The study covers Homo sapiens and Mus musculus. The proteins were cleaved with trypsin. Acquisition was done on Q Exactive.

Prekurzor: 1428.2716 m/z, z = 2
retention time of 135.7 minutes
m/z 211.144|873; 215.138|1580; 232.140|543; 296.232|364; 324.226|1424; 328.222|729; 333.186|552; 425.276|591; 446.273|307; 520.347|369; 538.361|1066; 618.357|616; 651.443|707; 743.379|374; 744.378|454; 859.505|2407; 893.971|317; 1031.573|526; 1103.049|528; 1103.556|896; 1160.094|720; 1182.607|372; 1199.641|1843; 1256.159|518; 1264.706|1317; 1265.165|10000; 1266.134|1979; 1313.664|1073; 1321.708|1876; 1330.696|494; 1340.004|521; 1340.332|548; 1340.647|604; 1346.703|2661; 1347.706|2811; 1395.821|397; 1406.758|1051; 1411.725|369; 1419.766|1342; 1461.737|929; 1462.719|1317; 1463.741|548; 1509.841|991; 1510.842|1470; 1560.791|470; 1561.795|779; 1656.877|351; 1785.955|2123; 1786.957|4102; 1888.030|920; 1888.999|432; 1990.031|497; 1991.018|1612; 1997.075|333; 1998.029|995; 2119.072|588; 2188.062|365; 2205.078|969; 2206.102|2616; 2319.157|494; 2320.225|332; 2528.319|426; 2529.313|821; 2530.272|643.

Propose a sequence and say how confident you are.
TIIPLISQCTPKVDFPQDQLTALTGR
Estimated confidence: confident, 99%
Other contenders: none in contention

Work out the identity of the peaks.
y2 232.140
y3 333.186
y4 446.273
y6 618.357
y8 859.505
y11 1199.641
y12 1346.703
y13 1461.737
y14 1560.791
y16 1785.955
y18 1990.031
y20 2205.078
y20++ 1103.049
y23 2528.319
b2 215.138
b3 328.222
b4 425.276
b5 538.361
b6 651.443
b14 1509.841
b15 1656.877
b18 1997.075
y11-NH3 1182.607
y20-NH3 2188.062
y23-NH3++ 1256.159
b5-H2O 520.347
prec-NH3++ 1419.766
int IIP 324.226
y20++ 13C 1103.556
y12 13C 1347.706
b14 13C 1510.842
y14 13C 1561.795
y16 13C 1786.957
y23 13C 2529.313

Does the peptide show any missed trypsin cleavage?
Cleavage was missed after K12, for a total of 1.

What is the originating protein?
Malate dehydrogenase, mitochondrial (MDH2, P40926, Homo sapiens), residues 204 to 229.